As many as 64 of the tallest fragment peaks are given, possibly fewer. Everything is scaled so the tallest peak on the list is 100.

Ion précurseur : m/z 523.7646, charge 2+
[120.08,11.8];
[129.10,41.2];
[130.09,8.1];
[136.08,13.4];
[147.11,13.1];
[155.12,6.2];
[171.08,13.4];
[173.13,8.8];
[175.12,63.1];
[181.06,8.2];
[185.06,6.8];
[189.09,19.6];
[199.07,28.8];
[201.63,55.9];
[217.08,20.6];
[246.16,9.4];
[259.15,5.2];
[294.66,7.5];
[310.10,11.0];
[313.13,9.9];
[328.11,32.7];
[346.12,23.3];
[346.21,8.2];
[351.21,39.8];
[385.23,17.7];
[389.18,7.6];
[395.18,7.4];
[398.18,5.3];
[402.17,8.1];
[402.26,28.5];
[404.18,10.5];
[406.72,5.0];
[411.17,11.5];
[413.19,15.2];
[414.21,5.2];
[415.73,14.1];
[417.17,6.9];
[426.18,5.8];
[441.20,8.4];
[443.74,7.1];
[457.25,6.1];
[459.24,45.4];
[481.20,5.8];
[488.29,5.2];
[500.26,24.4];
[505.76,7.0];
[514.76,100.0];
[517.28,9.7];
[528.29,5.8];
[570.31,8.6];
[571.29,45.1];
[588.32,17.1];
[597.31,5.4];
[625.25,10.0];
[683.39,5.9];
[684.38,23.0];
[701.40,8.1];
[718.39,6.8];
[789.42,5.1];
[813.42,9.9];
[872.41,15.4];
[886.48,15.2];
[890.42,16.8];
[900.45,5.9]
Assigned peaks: {"y1": 175.12, "y3": 402.26, "y4": 517.28, "y4^2": 259.15, "y5": 588.32, "y5^2": 294.66, "y6": 701.40, "y6^2": 351.21, "y7^2": 415.73, "y8^2": 459.24, "b2": 217.08, "b3": 346.12, "b8": 872.41, "y3-17": 385.23, "y4-17": 500.26, "y5-18": 570.31, "y5-17": 571.29, "y6-18": 683.39, "y6-17": 684.38, "y7-17": 813.42, "y7-18^2": 406.72, "y8-17": 900.45, "b2-18": 199.07, "b3-18": 328.11, "b4-18": 441.20, "a2": 189.09, "precursor-18^2": 514.76, "int ADAR": 414.21}
Proposed peptides:
  ESELADARR (99%)
Molecular formula: C41H71N15O17; Calculated mass: 1045.5152 Da; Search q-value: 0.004; Protein's organism: Homo sapiens; Neutral mass: 1045.515 Da

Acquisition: The sample comes from Homo sapiens. Proteins were digested with trypsin. The measurements used Orbitrap Exploris 480 as the mass spectrometer and HCD for fragmentation.